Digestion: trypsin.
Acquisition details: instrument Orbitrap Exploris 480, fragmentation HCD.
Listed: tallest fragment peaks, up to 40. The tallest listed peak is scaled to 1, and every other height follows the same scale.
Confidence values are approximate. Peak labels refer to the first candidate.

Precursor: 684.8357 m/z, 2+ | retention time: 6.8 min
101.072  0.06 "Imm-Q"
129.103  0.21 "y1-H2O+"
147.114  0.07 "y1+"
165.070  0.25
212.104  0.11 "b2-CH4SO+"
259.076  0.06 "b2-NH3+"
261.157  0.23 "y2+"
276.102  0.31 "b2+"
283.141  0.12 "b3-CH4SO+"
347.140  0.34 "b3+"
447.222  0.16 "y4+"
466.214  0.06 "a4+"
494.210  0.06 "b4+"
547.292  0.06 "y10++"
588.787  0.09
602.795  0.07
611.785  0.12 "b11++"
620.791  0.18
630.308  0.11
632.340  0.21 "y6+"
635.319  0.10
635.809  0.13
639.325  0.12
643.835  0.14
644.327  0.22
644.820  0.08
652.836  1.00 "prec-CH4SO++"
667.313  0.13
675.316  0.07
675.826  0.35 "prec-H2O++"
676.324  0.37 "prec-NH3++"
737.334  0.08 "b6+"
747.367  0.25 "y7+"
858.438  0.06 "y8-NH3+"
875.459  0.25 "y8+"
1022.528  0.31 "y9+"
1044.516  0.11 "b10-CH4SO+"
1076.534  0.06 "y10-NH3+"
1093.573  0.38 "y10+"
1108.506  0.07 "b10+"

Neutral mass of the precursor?
First m/z − 1.00728, then × 2: 1367.657 Da.

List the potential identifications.
#1 M[+15.9949]QAFKDGKGENK - 99%